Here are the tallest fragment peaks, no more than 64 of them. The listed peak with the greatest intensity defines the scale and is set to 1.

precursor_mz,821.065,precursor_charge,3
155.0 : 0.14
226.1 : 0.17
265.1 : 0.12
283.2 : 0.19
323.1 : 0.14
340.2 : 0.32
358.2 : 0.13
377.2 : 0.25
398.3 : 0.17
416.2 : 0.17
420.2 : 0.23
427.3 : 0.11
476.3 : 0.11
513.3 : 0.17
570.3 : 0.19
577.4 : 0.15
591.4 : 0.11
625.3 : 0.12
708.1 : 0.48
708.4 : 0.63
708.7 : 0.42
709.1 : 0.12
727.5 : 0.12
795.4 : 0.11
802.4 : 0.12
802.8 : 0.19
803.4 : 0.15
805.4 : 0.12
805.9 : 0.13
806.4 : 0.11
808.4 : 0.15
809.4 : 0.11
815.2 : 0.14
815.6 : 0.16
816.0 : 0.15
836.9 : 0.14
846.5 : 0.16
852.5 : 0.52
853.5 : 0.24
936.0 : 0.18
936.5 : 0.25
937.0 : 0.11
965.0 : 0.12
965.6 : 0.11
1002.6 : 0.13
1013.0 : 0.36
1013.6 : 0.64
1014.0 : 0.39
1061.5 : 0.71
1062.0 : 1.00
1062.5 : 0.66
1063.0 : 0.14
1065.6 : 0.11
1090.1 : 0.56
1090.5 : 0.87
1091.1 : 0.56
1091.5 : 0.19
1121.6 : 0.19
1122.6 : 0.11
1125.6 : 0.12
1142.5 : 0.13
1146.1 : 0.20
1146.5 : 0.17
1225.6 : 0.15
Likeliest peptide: GPQGPPGPTGPPGDKGPDGPQGPPGDK - near certain, 99%
Modifications: none; Chemical formula: C106H161N31O37; Calculated mass: 2460.1670 Da; Intensity explained: 43%; Bond coverage: 15 of 26; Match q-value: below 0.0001; Organism: Nitrosopumilus maritimus; Observed mass: 2460.173 Da
Peak assignments:
155.0 : 0.14 b2
226.1 : 0.17 ?
265.1 : 0.12 b3-H2O
283.2 : 0.19 b3
323.1 : 0.14 ?
340.2 : 0.32 b4
358.2 : 0.13 ?
377.2 : 0.25 ?
398.3 : 0.17 y4-H2O or y8++
416.2 : 0.17 y4
420.2 : 0.23 b5-NH3
427.3 : 0.11 ?
476.3 : 0.11 ?
513.3 : 0.17 y5
570.3 : 0.19 y6
577.4 : 0.15 ?
591.4 : 0.11 b7
625.3 : 0.12 y13++
708.1 : 0.48 ?
708.4 : 0.63 y23+++
708.7 : 0.42 ?
709.1 : 0.12 ?
727.5 : 0.12 ?
795.4 : 0.11 y8
802.4 : 0.12 y26+++
802.8 : 0.19 ?
803.4 : 0.15 ?
805.4 : 0.12 b18++
805.9 : 0.13 ?
806.4 : 0.11 ?
808.4 : 0.15 y17++
809.4 : 0.11 ?
815.2 : 0.14 parent-H2O+++
815.6 : 0.16 ?
816.0 : 0.15 ?
836.9 : 0.14 y18++
846.5 : 0.16 b10
852.5 : 0.52 y9
853.5 : 0.24 y9 iso1
936.0 : 0.18 y20++
936.5 : 0.25 ?
937.0 : 0.11 ?
965.0 : 0.12 ?
965.6 : 0.11 ?
1002.6 : 0.13 ?
1013.0 : 0.36 y22++
1013.6 : 0.64 ?
1014.0 : 0.39 ?
1061.5 : 0.71 y23++
1062.0 : 1.00 ?
1062.5 : 0.66 ?
1063.0 : 0.14 ?
1065.6 : 0.11 ?
1090.1 : 0.56 ?
1090.5 : 0.87 y24++
1091.1 : 0.56 ?
1091.5 : 0.19 ?
1121.6 : 0.19 y12
1122.6 : 0.11 y12 iso1
1125.6 : 0.12 ?
1142.5 : 0.13 ?
1146.1 : 0.20 ?
1146.5 : 0.17 ?
1225.6 : 0.15 ?

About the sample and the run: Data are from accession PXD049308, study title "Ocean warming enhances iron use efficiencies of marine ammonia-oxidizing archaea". The origin of the sample is Nitrosopumilus maritimus SCM1. The sample: strain: SCM1; material: whole cells; medium: trace metal clean medium with 1 mM ammonia. Protease for the digest: trypsin. The instrument used was Orbitrap Fusion. The fragment scans are low resolution (about ±0.5 m/z).